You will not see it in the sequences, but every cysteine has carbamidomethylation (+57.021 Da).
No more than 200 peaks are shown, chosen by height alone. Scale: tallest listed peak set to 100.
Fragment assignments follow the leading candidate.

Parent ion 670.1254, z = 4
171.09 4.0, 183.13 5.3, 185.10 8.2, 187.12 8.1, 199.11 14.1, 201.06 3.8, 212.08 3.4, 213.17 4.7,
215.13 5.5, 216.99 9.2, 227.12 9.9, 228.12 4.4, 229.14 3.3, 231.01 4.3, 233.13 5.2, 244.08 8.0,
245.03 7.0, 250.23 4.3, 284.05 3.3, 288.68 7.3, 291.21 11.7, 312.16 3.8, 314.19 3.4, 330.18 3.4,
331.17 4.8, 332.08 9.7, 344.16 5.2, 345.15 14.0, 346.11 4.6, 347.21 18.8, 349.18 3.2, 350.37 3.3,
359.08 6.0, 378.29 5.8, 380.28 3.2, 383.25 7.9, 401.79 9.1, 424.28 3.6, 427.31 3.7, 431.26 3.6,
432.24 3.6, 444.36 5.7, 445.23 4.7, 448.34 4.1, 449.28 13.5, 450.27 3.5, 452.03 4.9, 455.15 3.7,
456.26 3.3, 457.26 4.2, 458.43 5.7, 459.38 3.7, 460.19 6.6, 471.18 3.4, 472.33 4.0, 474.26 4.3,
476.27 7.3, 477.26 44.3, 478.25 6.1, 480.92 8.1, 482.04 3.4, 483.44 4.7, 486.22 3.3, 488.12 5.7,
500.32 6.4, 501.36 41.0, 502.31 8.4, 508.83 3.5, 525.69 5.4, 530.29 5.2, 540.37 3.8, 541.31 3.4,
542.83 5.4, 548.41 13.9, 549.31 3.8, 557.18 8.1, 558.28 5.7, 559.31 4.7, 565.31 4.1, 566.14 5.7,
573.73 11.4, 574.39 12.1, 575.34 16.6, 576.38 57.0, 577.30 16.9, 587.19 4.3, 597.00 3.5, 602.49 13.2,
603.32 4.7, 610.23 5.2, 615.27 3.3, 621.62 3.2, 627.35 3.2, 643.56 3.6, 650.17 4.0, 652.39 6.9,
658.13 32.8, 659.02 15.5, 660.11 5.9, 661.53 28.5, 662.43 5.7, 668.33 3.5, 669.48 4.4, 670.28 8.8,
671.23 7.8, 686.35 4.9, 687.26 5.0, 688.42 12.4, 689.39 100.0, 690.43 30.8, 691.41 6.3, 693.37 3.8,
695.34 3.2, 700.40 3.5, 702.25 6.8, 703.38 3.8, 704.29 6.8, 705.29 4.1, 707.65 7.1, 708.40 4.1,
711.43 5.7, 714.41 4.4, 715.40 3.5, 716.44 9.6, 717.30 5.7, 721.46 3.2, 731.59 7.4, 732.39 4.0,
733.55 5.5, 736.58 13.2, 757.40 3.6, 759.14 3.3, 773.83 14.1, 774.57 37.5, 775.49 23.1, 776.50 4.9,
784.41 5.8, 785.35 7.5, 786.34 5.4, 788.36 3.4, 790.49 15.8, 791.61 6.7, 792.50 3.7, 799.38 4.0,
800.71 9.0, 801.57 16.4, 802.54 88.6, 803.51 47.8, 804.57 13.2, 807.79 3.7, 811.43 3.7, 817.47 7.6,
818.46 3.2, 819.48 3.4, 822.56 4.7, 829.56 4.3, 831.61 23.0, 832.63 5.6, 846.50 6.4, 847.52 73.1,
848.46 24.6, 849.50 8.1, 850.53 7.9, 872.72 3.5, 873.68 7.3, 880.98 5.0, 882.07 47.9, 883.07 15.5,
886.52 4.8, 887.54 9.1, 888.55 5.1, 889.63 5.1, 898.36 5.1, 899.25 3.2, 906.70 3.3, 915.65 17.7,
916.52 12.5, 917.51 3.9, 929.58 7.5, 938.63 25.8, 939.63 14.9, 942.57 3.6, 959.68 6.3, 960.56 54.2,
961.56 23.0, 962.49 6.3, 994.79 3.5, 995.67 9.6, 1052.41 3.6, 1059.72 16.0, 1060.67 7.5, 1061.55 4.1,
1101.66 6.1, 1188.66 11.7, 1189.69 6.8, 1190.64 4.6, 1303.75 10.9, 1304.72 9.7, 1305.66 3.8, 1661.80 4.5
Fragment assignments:
y2 +K(+8.01)K(+8.01): 291.21
y4 +PL: 501.36
y5 +T: 602.49
y6 +M: 733.55
y7 +G: 790.49
y8 +G: 847.52
y9 +L: 960.56
y9(2+): 480.92
y10 +V: 1059.72
y11 +E: 1188.66
y12 +D: 1303.75
y12(2+): 652.39
y14(2+) +DQ: 773.83
y15 +D: 1661.80
y15(2+): 831.61
y16(2+) +T: 882.07
y17(2+) +L: 938.63
b3 +R(+10.01)PN: 378.29
b4 +V: 477.26
b5 +V: 576.38
b6 +L: 689.39
b6(2+): 345.15
b7 +L: 802.54
b7(2+): 401.79
b8 +L: 915.65
y9-H2O: 942.57
b13-H2O(2+): 736.58
a5: 548.41
a4 or b8-H2O(2+): 449.28
y13(2+) or y6-NH3: 716.44
b4 isotope: 478.25
y4 isotope: 502.31
b5 isotope: 577.30
y5 isotope: 603.32
b6 isotope: 690.43
y7 isotope: 791.61
b7 isotope: 803.51
y8 isotope: 848.46
b8 isotope: 916.52
y9 isotope: 961.56
y10 isotope: 1060.67
y11 isotope: 1189.69
y12 isotope: 1304.72
Putative peptide: R(+10.01)PNVVLLLTDDQDEVLGGMTPLK(+8.01)K(+8.01) (confidence 0.99)
Mods: a heavy SILAC label on R1, a heavy SILAC label on K23 and a heavy SILAC label on K24; Monoisotopic mass: 2676.4731 Da; Mass error: -0.2 ppm; Intensity explained: 50%; Cleavages seen: 18 of 23; Protein match: N-acetylglucosamine-6-sulfatase (GNS, P15586); Precursor neutral mass: 2676.472 Da

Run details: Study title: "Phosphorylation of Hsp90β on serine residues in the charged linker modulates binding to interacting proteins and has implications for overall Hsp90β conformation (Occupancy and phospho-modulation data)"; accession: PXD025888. This sample is of Homo sapiens origin. MS instrument: Orbitrap Fusion. Fragment masses are of low resolution, good to about 0.5 m/z.